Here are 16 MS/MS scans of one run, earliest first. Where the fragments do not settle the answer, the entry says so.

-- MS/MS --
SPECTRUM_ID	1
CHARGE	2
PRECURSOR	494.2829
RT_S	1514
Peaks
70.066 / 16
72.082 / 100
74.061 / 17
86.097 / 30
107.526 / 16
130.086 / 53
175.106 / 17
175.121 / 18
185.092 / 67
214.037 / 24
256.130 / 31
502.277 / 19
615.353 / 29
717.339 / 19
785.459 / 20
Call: TTAVLAQGAR [probable]
Molecular formula: C41H74N14O14
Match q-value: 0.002
Neutral mass: 986.551 Da
Assignments:
- y(1)+, 175.121
- y(5)+, 502.277
- y(6)+, 615.353
- y(8)+, 785.459
- b(2)-H2O+, 185.092
- b(3)-H2O+, 256.130
- a(1)+, 74.061
- a(2)+, 175.106
- imm V, 72.082
- imm L/I, 86.097

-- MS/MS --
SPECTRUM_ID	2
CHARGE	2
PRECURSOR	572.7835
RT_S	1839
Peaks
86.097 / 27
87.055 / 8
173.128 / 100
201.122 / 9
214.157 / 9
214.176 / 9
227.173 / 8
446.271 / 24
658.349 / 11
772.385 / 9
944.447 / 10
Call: SIGDNPDAVTR [probable]
Molecular formula: C46H77N15O19
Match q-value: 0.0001
Neutral mass: 1143.552 Da
Assignments:
- y(4)+, 446.271
- y(6)+, 658.349
- y(7)+, 772.385
- y(9)+, 944.447
- b(2)+, 201.122
- a(2)+, 173.128
- imm L/I, 86.097
- imm N, 87.055

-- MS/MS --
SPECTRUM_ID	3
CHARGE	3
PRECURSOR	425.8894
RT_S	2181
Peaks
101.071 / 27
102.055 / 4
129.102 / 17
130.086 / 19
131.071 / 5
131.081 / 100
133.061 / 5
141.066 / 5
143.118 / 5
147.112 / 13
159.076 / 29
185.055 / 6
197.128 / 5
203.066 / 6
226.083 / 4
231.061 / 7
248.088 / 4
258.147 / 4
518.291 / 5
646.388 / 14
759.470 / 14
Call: SADDQITRLEK [probable]
Molecular formula: C52H90N16O21
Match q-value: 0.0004
Neutral mass: 1274.646 Da
Assignments:
- y(1)+, 147.112
- y(5)+, 646.388
- y(6)+, 759.470
- b(2)+, 159.076
- y(1)-H2O+, 129.102
- y(1)-NH3+, 130.086
- y(2)-H2O+, 258.147
- b(2)-H2O+, 141.066
- a(2)+, 131.081
- internal DD-CO, 203.066
- internal DD, 231.061
- imm Q, 101.071
- imm E, 102.055

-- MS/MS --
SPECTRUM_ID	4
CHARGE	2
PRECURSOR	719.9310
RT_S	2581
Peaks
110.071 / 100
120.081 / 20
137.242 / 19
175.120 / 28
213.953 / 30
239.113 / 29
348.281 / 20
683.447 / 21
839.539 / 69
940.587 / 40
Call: FLTHTGVVAPLKR [probable]
Molecular formula: C67H111N19O16
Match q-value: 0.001
Neutral mass: 1437.847 Da
Assignments:
- y(1)+, 175.120
- y(6)+, 683.447
- y(8)+, 839.539
- y(9)+, 940.587
- internal TH, 239.113
- imm H, 110.071
- imm F, 120.081

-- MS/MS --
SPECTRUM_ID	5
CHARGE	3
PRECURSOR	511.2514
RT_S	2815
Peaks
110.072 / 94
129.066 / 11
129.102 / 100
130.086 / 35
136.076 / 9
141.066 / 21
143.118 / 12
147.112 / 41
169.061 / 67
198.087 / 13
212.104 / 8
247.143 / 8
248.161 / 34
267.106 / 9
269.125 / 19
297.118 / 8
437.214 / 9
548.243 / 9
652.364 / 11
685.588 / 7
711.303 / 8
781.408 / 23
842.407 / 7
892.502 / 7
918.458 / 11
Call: EGGAEGIHEYLQTK [probable]
Molecular formula: C66H102N18O24
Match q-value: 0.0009
Neutral mass: 1530.732 Da
Assignments:
- y(1)+, 147.112
- y(2)+, 248.161
- y(5)+, 652.364
- y(6)+, 781.408
- y(7)+, 918.458
- y(1)-H2O+, 129.102
- y(1)-NH3+, 130.086
- b(2)-H2O+, 169.061
- b(4)-H2O+, 297.118
- internal GA, 129.066
- internal HE, 267.106
- internal EGIH, 437.214
- imm H, 110.072
- imm Y, 136.076

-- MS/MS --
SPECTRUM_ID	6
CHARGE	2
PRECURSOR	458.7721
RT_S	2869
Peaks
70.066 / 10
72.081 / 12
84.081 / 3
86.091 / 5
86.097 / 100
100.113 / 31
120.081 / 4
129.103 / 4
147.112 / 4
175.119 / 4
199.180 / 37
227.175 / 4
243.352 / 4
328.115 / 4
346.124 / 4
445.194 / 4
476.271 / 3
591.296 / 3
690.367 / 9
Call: LLVDETVK [secure]
Molecular formula: C41H73N9O14
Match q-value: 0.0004
Neutral mass: 915.530 Da
Assignments:
- y(1)+, 147.112
- y(4)+, 476.271
- y(5)+, 591.296
- y(6)+, 690.367
- b(2)+, 227.175
- y(1)-H2O+, 129.103
- a(2)+, 199.180
- internal DET-H2O, 328.115
- internal DET, 346.124
- internal VDET, 445.194
- imm V, 72.081
- imm K-NH3, 84.081
- imm L/I, 86.097

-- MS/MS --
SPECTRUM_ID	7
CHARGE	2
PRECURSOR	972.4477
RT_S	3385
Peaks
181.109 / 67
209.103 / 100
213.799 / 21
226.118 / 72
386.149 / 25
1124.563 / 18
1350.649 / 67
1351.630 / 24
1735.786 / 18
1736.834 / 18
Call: HAPQC(+57.02)PESSAAIEDIYR [uncertain]
Neutral mass: 1942.881 Da
Assignments:
- y(10)+, 1124.563
- y(12)+, 1350.649
- y(15)+, 1735.786
- b(2)+, 209.103
- a(2)+, 181.109
- internal PQ, 226.118
- internal PQC(+57.02), 386.149

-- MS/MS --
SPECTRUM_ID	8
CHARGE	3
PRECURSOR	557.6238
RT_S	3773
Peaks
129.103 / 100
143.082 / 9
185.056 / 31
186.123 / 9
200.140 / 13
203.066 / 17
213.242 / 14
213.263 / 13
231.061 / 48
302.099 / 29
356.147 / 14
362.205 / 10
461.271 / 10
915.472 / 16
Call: DDAAAAKLPEEVVSAGK [probable]
Molecular formula: C71H119N19O27
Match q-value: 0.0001
Neutral mass: 1669.850 Da
Assignments:
- y(4)+, 362.205
- y(5)+, 461.271
- y(9)+, 915.472
- b(2)+, 231.061
- b(3)+, 302.099
- y(1)-H2O+, 129.103
- y(2)-H2O+, 186.123
- a(2)+, 203.066
- internal PEE, 356.147

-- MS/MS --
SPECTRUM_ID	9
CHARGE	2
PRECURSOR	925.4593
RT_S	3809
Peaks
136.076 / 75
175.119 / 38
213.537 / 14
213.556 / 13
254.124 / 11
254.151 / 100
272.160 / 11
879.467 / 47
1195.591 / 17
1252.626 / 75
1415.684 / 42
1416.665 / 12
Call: GTIYYGGSATPIHIEDR [probable]
Molecular formula: C82H124N22O27
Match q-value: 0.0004
Neutral mass: 1848.904 Da
Assignments:
- y(1)+, 175.119
- y(7)+, 879.467
- y(12)+, 1252.626
- y(13)+, 1415.684
- b(3)+, 272.160
- b(3)-H2O+, 254.151
- imm Y, 136.076

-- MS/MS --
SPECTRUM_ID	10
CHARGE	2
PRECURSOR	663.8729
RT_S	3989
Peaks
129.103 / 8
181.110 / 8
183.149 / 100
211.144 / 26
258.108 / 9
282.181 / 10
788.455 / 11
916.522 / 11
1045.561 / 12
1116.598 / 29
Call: PIAEGASVLSVAGR [probable]
Molecular formula: C57H99N17O19
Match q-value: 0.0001
Neutral mass: 1325.731 Da
Assignments:
- y(8)+, 788.455
- y(10)+, 916.522
- y(11)+, 1045.561
- y(12)+, 1116.598
- b(2)+, 211.144
- b(3)+, 282.181
- a(2)+, 183.149
- internal AEG, 258.108

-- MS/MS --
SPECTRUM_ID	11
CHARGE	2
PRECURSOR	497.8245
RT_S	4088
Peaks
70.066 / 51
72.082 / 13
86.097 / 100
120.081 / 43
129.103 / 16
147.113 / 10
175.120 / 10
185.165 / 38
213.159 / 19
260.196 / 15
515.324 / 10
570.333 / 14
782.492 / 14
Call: LVVIPQGIR [probable]
Molecular formula: C46H83N13O11
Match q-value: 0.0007
Neutral mass: 993.634 Da
Assignments:
- y(1)+, 175.120
- y(5)+, 570.333
- y(7)+, 782.492
- b(2)+, 213.159
- a(2)+, 185.165
- imm P, 70.066
- imm V, 72.082
- imm L/I, 86.097

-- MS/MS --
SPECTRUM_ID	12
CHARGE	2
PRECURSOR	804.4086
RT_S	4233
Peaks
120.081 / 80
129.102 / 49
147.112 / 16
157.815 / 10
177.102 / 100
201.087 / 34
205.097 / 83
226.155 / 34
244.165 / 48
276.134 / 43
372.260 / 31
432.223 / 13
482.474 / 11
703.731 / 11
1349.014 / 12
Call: GFAEDDAVFNAVKPK [probable]
Molecular formula: C73H110N18O23
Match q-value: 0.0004
Neutral mass: 1606.803 Da
Assignments:
- y(1)+, 147.112
- y(2)+, 244.165
- y(3)+, 372.260
- b(2)+, 205.097
- b(3)+, 276.134
- y(1)-H2O+, 129.102
- y(2)-H2O+, 226.155
- a(2)+, 177.102
- internal AE, 201.087
- internal AVFN, 432.223
- imm F, 120.081

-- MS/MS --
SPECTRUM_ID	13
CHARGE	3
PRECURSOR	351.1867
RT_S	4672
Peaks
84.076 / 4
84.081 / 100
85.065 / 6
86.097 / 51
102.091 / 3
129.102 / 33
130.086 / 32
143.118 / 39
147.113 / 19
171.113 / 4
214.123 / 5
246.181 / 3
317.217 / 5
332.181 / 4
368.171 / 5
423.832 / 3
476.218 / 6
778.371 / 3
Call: KDADAAYAVK [probable]
Molecular formula: C46H74N12O16
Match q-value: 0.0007
Neutral mass: 1050.538 Da
Assignments:
- y(1)+, 147.113
- y(2)+, 246.181
- y(3)+, 317.217
- b(7)++, 368.171
- y(1)-H2O+, 129.102
- y(1)-NH3+, 130.086
- imm K-NH3, 84.081

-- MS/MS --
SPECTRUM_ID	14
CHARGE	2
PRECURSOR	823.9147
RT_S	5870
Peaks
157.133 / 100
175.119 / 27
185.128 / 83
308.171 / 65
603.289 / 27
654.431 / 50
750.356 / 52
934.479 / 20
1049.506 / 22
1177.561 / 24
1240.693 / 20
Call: ALVDAGADAIFPEAMR [probable]
Molecular formula: C72H115N19O23S
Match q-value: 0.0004
Neutral mass: 1645.815 Da
Assignments:
- y(1)+, 175.119
- y(5)+, 603.289
- y(6)+, 750.356
- y(8)+, 934.479
- y(9)+, 1049.506
- y(11)+, 1177.561
- b(2)+, 185.128
- a(2)+, 157.133

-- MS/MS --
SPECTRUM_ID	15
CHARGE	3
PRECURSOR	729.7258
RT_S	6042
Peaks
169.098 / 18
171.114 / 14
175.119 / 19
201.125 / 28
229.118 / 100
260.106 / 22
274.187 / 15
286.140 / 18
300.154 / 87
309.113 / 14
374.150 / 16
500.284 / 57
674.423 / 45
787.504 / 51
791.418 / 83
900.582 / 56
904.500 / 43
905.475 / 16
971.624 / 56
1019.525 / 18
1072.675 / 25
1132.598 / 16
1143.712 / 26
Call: LDAVAVC(+57.02)VNLLDLPGHPEVR [probable]
Molecular formula: C96H159N27O29S
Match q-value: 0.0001
Neutral mass: 2186.156 Da
Assignments:
- y(1)+, 175.119
- y(2)+, 274.187
- y(4)+, 500.284
- y(7)+, 791.418
- y(8)+, 904.500
- y(9)+, 1019.525
- y(10)+, 1132.598
- b(2)+, 229.118
- b(3)+, 300.154
- a(2)+, 201.125
- internal AV, 171.114
- internal VC(+57.02), 260.106
- internal DAV, 286.140
- internal C(+57.02)VN, 374.150
Another precursor seems to contribute: VSEATALIVTSLVR, charge 2, m/z 729.93; its peaks: y(6)+ 674.423, y(7)+ 787.504, y(8)+ 900.582, y(9)+ 971.624, y(10)+ 1072.675, y(11)+ 1143.712

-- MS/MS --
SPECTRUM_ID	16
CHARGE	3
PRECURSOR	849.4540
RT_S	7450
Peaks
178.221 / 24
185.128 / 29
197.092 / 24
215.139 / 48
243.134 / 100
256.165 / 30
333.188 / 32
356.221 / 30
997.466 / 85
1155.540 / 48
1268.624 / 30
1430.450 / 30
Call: ELILAALAEGPSILSAPLHSDDSAR [probable]
Molecular formula: C111H184N30O38
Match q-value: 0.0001
Neutral mass: 2545.340 Da
Assignments:
- y(3)+, 333.188
- y(9)+, 997.466
- y(11)+, 1155.540
- y(12)+, 1268.624
- b(2)+, 243.134
- b(3)+, 356.221
- a(2)+, 215.139
- internal LA, 185.128
- internal LAA, 256.165

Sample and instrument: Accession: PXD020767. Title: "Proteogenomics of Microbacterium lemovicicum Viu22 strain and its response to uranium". Derived from Microbacterium sp. LEw-1055. The sample: strain: Viu22. The proteins had been digested by trypsin. MS/MS acquired on Q Exactive HF.